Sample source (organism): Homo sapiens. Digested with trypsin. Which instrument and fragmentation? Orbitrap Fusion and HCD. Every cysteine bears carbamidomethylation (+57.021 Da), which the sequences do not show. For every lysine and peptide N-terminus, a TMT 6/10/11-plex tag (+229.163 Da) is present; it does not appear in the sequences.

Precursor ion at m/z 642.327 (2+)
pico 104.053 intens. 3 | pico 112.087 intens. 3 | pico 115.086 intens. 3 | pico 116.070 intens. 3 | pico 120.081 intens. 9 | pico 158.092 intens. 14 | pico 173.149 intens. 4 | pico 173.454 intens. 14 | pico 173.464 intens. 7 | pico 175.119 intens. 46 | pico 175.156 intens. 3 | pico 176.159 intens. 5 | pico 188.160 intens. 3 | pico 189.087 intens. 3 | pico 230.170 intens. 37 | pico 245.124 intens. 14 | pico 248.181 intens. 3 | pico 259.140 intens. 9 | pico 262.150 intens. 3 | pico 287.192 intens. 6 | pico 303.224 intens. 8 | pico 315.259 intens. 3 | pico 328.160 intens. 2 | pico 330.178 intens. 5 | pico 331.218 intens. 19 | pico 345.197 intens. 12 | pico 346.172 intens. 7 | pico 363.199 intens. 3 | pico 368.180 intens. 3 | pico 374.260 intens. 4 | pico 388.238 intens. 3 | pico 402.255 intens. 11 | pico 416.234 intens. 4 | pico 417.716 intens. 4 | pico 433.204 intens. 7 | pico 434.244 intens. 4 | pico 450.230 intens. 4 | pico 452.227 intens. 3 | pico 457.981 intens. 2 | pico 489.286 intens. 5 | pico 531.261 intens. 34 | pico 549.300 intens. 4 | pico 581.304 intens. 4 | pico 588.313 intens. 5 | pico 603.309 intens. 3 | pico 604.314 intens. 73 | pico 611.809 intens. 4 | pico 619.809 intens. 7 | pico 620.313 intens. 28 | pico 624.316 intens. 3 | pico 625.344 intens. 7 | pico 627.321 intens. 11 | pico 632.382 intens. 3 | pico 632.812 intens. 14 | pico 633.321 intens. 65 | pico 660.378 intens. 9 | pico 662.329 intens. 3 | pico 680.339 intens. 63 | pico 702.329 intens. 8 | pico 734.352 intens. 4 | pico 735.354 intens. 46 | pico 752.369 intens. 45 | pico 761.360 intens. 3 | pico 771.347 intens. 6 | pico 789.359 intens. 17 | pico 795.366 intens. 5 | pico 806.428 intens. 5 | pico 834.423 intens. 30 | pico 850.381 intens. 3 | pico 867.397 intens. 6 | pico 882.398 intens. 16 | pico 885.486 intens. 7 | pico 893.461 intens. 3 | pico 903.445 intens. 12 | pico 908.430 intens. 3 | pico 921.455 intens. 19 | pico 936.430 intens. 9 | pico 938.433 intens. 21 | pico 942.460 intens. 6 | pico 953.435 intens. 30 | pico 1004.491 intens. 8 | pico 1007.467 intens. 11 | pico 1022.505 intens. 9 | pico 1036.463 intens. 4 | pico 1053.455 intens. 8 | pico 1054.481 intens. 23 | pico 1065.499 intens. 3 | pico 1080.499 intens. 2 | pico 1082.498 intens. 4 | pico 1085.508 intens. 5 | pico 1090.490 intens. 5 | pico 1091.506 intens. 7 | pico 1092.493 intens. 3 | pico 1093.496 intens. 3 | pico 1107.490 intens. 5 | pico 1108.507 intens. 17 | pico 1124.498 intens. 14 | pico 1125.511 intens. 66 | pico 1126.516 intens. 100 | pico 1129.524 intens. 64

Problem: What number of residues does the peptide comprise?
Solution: The peptide is 10 residues long.

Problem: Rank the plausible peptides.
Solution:
#1 TASDMVSTSR - 0.99

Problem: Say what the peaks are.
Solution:
m/z 604.31: b4
m/z 633.32: p-18^2
m/z 680.34: y6
m/z 735.35: b5
m/z 175.12: y1
m/z 230.17: whole tag
m/z 834.42: b6
m/z 953.44: y9
m/z 331.22: b1
m/z 921.46: b7
m/z 882.40: y8
m/z 158.09: y1-17
m/z 245.12: y2-17
m/z 903.45: b7-18
m/z 402.26: b2
m/z 1022.51: b8
m/z 303.22: a1
m/z 1004.49: b8-18
m/z 433.20: y4-17
m/z 346.17: y3-17
m/z 806.43: a6
m/z 795.37: y7
m/z 489.29: b3
m/z 450.23: y4
m/z 549.30: y5
m/z 374.26: a2
m/z 363.20: y3
m/z 112.09: immonium R-17
m/z 262.15: y2
m/z 104.05: immonium M
m/z 189.09: internal ST
m/z 893.46: a7
m/z 662.33: y6-18
Further peaks fit a co-eluting peptide: LTSEPQPQR (2+, m/z 642.86): y5 625.34, b4 660.38, b6 885.49, y8 942.46